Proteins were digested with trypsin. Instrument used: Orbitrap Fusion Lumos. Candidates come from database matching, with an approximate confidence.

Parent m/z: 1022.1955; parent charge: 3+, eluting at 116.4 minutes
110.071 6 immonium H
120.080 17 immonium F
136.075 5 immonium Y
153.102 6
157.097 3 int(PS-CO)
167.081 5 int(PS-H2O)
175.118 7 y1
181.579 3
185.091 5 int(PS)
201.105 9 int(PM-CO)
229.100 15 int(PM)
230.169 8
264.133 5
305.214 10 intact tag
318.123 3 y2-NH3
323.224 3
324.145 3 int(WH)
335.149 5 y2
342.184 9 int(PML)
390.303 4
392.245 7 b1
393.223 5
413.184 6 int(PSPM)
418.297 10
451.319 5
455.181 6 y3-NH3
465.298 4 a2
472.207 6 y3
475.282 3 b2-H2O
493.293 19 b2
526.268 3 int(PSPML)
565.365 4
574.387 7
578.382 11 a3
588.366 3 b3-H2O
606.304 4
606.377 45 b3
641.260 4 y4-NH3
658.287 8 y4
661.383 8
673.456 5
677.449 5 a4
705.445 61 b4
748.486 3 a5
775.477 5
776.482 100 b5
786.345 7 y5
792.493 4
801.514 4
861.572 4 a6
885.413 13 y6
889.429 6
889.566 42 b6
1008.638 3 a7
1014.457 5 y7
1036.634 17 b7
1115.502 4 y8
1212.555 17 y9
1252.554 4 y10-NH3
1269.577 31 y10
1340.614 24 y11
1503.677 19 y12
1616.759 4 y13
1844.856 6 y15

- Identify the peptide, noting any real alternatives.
  [TMTpro]-STIVAIFPSPMLYAGPTEVQWHC[Carbamidomethyl]R [firm]

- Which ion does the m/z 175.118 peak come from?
  m/z 175.118 is due to y1, that is, the last residue (R), charge 1+.

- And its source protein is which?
  Bifunctional 3'-phosphoadenosine 5'-phosphosulfate synthase 2 (Papss2, O88428), residues 481 to 504; number of other genes with the same peptide: 1.

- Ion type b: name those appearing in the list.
  b1, b2, b3, b4, b5, b6 and b7.

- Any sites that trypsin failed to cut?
  None.